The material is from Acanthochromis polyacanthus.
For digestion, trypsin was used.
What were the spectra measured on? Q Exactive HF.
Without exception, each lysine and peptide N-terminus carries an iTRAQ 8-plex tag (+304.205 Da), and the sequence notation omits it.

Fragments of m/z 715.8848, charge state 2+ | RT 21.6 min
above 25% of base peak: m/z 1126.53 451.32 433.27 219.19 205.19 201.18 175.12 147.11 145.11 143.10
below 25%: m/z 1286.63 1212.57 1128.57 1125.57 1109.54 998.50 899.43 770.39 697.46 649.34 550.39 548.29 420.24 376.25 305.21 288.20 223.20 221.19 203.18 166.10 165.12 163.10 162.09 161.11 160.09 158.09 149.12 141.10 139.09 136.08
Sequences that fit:
#1 QVELSTMYR | 99%
Molecular formula: C55[13C]7H103N16[15N]O19S; Backbone bonds with an ion: 4 of 8; Stretches of unproven order: L4-Y8
Interpreted peaks: 136.08 is imm(Y), 158.09 is y1-NH3+, 175.12 is y1+, 433.27 is b1+, 770.39 is y6+, 899.43 is y7+, 998.50 is y8+